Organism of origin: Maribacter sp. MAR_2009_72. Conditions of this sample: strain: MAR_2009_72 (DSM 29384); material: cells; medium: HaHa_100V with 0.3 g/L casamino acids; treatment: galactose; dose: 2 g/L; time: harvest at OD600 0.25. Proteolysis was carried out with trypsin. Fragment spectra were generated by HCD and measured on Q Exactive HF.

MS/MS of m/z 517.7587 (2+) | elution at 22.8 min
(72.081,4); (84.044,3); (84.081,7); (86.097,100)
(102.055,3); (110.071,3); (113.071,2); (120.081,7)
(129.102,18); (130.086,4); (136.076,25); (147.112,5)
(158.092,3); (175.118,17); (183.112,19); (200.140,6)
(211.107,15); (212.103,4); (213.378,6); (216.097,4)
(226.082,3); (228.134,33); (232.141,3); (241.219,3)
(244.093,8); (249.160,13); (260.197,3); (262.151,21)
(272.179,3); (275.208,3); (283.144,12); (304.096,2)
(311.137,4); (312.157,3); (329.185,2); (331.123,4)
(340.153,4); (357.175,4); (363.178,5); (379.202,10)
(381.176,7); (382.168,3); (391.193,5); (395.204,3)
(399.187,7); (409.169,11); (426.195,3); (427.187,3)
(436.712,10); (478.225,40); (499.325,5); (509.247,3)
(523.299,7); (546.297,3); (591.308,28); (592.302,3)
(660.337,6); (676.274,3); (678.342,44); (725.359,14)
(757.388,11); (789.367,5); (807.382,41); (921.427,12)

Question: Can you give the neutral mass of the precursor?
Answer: Multiplying (m/z − 1.00728) by 2 gives a neutral mass of 1033.503 Da.

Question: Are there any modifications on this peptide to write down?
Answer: The answer is yes: deamidation on Q3.

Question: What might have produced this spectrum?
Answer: LNQ[Deamidated]SLSESR
Match confidence: 99%
Other possibilities: none

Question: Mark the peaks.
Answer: 84.04 immonium E-18 | 86.10 immonium L/I | 102.06 immonium E | 158.09 y1-17 | 175.12 y1 | 200.14 a2 | 211.11 b2-17 | 216.10 internal-NQ[Deamidated]-28 | 228.13 b2 | 244.09 internal-NQ[Deamidated] | 262.15 y2 | 329.19 a3 | 331.12 internal-NQ[Deamidated]S | 340.15 b3-17 | 357.18 b3 | 391.19 y3 | 426.20 b4-18 | 478.23 y4 | 509.25 p-17^2 | 591.31 y5 | 678.34 y6 | 789.37 y7-18 | 807.38 y7 | 921.43 y8

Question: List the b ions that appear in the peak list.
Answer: b2 and b3.

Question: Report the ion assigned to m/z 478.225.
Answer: The ion at m/z 478.225 is y4, corresponding to the last 4 residues (SESR), charge 1+.